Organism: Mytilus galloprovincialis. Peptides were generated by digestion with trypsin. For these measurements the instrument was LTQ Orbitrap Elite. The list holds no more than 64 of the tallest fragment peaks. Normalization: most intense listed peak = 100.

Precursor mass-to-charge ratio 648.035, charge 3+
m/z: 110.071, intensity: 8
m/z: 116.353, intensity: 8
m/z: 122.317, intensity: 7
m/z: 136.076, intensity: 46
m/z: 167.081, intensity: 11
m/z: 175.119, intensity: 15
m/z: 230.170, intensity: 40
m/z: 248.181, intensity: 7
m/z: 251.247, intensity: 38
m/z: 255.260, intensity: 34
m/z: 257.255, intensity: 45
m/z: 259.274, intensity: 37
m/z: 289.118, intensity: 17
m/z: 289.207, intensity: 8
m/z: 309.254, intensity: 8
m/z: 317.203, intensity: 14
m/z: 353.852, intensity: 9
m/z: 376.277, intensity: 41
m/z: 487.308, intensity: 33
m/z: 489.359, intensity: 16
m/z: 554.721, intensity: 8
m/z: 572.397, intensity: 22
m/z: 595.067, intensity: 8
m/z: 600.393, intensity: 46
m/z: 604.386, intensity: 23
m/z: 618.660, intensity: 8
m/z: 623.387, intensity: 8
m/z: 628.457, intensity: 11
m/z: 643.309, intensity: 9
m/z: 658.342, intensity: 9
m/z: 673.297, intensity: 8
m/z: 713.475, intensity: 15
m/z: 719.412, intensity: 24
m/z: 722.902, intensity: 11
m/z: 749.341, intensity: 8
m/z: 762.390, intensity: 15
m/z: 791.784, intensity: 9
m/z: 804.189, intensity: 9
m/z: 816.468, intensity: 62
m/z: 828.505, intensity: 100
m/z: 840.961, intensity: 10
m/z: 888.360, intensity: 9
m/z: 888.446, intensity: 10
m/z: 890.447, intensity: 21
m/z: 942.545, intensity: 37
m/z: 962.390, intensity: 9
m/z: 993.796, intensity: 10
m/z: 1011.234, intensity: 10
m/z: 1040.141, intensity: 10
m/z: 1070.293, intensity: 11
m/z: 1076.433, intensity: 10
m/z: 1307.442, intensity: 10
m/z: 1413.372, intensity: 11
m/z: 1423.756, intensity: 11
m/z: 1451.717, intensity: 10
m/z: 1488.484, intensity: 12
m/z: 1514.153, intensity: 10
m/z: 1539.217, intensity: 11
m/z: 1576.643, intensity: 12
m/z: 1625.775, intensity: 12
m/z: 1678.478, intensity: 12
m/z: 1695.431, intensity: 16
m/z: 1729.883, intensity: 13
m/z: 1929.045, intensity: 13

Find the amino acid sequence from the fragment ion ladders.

Precursor neutral mass is 1941.083 Da (m/z 648.035, charge state 3+).

y ions read from the C-terminal end; the starting point is water plus a proton (19.018):
y1 376.277: +357.259 = K(+229.16)
y2 489.359: +113.082 = L/I
y3 604.386: +115.027 = D
y4 719.412: +115.026 = D
y5 816.468: +97.056 = P
MH+ exceeds the last y ion by 1125.62, corresponding to a stretch of undetermined residues

b ladder from the N-terminus, baseline proton = 1.007:
b1 317.203: +316.196 = S with the terminal +229.16
b3 487.308: +170.105 = a gap that may be A + V, or G + L/I (this step gives no order)
b4 600.393: +113.085 = L/I
b5 713.475: +113.082 = L/I
b6 828.505: +115.030 = D
b7 942.545: +114.040 = N

Given the precursor mass, the b ion at 942.545 and the y ion at 816.468 break bonds that are 184.08 apart: a gap that may be P + S (this step gives no order)

Reading, N- to C-terminus: (tmt)-S<gap 170.105>LLDN<gap 184.08>PDDLK(tmt) (unresolved stretches are given as masses). Each L may be isoleucine.

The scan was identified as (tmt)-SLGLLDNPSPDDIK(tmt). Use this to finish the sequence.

LG accounts for the 170.105 gap (calc. 170.106).
PS accounts for the 184.08 gap (calc. 184.085).
Calculated mass 1941.082 Da; observed 1941.083 Da.

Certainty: 0.99
Annotated peaks: 376.277 = y(1) +K(tmt), 489.359 = y(2) +I, 604.386 = y(3) +D, 719.412 = y(4) +D, 816.468 = y(5) +P, 317.203 = b(1) +(tmt)-S, 487.308 = b(3) +LG, 600.393 = b(4) +L, 713.475 = b(5) +L, 828.505 = b(6) +D, 942.545 = b(7) +N, 289.207 = a(1), 572.397 = a(4), 230.170 = cleaved tag